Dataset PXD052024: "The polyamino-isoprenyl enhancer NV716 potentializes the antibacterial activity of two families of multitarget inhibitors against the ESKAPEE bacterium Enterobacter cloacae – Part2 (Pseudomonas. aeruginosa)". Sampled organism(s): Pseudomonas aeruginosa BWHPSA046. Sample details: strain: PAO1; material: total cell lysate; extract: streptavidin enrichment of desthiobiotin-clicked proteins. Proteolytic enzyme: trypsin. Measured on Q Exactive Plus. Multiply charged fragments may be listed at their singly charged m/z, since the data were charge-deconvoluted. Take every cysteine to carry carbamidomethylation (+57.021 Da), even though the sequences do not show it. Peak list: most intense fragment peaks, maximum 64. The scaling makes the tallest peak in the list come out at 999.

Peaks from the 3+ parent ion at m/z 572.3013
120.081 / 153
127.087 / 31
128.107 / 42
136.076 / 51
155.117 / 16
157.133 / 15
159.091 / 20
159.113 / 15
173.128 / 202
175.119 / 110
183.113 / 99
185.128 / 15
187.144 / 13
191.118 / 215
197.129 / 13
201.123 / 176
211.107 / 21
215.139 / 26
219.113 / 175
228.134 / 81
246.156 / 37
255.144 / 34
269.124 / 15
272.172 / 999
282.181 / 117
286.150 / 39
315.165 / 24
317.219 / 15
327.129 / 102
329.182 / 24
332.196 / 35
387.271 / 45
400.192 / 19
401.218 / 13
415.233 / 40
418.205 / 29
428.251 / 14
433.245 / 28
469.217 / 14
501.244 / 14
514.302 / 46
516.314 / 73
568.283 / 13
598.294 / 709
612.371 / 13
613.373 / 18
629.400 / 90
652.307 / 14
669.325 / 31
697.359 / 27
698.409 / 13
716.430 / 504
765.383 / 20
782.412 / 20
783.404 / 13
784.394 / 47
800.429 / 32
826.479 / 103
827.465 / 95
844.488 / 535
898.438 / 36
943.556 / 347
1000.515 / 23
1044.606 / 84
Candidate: AFITVNK(+43.01)NSVPNDPR (very likely, 90%)
PTMs: carbamylation on K7
Molecular formula: C74H119N23O24
Measured neutral mass: 1713.882 Da
Peak annotations:
120.081: immonium F
173.128: internal TV-28
175.119: y1
183.113: internal TV-18
187.144: internal IT-28
191.118: a2
197.129: internal VP
201.123: internal TV
215.139: internal IT
219.113: b2
255.144: y2-17
272.172: y2
286.150: internal NK(+43.01)
315.165: internal TVN
327.129: internal PND
332.196: b3
400.192: internal NK(+43.01)N
415.233: b4-18
428.251: internal ITVN
433.245: b4
501.244: y4
514.302: b5-18
598.294: y5
697.359: y6
784.394: y7
800.429: b7-17
898.438: y8
1000.515: b9-18